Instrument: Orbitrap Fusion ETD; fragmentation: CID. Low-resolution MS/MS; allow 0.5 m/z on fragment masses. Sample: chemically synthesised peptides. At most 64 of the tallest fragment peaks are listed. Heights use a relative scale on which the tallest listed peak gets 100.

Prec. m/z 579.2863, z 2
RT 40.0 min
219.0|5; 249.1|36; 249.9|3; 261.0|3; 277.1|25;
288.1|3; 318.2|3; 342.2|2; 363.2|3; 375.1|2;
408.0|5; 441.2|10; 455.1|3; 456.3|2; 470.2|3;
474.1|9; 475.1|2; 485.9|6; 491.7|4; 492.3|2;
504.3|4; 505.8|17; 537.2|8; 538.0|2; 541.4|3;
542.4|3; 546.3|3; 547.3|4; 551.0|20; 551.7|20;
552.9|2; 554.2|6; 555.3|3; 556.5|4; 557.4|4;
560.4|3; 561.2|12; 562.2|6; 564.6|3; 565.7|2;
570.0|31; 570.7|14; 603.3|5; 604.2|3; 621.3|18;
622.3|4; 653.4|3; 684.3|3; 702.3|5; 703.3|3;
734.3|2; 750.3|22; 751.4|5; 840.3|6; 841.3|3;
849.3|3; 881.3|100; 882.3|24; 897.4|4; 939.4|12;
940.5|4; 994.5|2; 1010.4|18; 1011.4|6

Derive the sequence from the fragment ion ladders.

A precursor at m/z 579.2863 with charge 2+ means a neutral mass of 1156.558 Da.

Stepping through the y ions from the C-terminus, beginning from water plus a proton (19.018):
y2 219.0: +200.0 = a gap that fits A + E, or L/I + S, or T + V (order open)
y3 318.2: +99.2 = V
y4 474.1: +155.9 = R
y5 621.3: +147.2 = F
y6 750.3: +129.0 = E
y7 881.3: +131.0 = M
y8 994.5: +113.2 = L/I
From the last y ion to the whole peptide (MH+): 163.1 = Y

Starting from a proton (1.007), the b series reads from the N-terminus:
b2 277.1: +276.1 = a gap that fits E + F, or E + M(+15.99), or L/I + Y (order open)
b3 408.0: +130.9 = M
b4 537.2: +129.2 = E
b5 684.3: +147.1 = F
b6 840.3: +156.0 = R
b7 939.4: +99.1 = V
b8 1010.4: +71.0 = A
Remaining mass between the last b ion and MH+ - H2O: 129.2 = E

The matching peptide is YIMEFRVAE; 1156.559 Da is its calculated mass. The masses do not tell L from I, so that choice is not read from the ladders.

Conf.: almost certain, 99%
Fragment annotation: y7 (881.3), a2 (249.1), prec-H2O 2+ (570.0), b2 (277.1), y7 isotope (882.3), y6 (750.3), y5 (621.3), b8 (1010.4), b8 2+ (505.8), b7 (939.4), y7 2+ (441.2), y4 (474.1), b4 (537.2), b6 (840.3), b8 isotope (1011.4), y2 (219.0), b3 (408.0), y6 isotope (751.4), y5-H2O (603.3), y5 isotope (622.3), b7 isotope (940.5), b5 (684.3), b6 isotope (841.3), y3 (318.2), b4 isotope (538.0), y4 isotope (475.1), y8 (994.5)